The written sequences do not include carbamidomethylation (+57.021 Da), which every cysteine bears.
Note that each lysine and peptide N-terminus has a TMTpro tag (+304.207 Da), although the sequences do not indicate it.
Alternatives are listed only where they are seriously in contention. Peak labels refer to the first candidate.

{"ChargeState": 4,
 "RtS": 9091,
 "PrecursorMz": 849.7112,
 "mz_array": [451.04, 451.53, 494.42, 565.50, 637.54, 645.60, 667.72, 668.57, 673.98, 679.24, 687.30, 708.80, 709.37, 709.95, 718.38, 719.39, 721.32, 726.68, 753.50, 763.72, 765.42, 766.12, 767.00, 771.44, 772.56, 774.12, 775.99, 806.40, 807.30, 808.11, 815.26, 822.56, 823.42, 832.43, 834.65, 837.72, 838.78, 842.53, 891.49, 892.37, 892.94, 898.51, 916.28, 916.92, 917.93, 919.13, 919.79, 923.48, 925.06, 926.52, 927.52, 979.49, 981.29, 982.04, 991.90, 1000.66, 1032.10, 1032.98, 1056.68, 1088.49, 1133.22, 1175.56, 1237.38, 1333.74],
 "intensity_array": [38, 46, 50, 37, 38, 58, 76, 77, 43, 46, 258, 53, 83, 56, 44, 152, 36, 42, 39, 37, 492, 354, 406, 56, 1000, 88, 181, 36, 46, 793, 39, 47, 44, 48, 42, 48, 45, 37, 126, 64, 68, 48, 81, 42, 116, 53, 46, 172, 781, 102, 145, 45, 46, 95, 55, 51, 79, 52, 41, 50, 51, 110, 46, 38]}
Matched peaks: 565.50 is y2 +NK, 1056.68 is y6, 772.56 is y10^2, 808.11 is y11^2 +A, 925.06 is y13^2 +FS, 1032.10 is y15^2 +TI, 1237.38 is y19^2, 719.39 is b4, 923.48 is b6 +GF, 1333.74 is b10, 891.49 is b14^2, 765.42 is b12-H2O^2, 917.93 is b15-H2O^2, 916.28 is y13-H2O^2 or y13-NH3^2
Ranked matches:
1. NQATGFPSLITIFSAPNYLDVYNNK, probability 99%
Modified residues: only the fixed ones; Formula: C144[13C]14H241N33[15N]4O45; Precursor error: +2.9 ppm; Backbone bonds with an ion: 8 of 24; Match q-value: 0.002; Observed mass: 3394.816 Da

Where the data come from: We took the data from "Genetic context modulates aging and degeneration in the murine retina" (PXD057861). Biological source: Mus musculus. Experimental condition: material: retina; mixed conditions: nine mouse strains at 4, 12 and 18 months, both sexes, plus pooled carrier channel. Proteins were subjected to digestion with trypsin. Spectra were acquired by CID fragmentation; the instrument was Orbitrap Eclipse. Fragments were measured at unit resolution, so match them within 0.5 m/z.